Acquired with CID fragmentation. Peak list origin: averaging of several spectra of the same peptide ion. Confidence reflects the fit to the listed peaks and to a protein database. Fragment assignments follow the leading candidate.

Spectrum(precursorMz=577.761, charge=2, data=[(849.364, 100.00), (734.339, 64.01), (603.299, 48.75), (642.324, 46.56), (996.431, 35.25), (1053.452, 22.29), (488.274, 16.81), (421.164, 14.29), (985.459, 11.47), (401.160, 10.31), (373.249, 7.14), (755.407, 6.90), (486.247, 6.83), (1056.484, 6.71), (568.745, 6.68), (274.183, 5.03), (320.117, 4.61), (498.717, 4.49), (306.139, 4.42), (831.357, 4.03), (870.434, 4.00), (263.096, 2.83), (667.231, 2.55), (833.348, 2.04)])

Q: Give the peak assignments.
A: y2 at 274.183, y3 at 373.249, y4 at 488.274, y5 at 603.299, y6 at 734.339, y7 at 849.364, y8 at 996.431, y8²⁺ at 498.717, y9 at 1053.452, b3 at 306.139, b4 at 421.164, b6 at 667.231, y7-H2O at 831.357, p-H2O²⁺ at 568.745, int(FD) at 263.096, int(GFD) at 320.117

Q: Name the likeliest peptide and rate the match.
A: TGFDMDDVVR, 0.99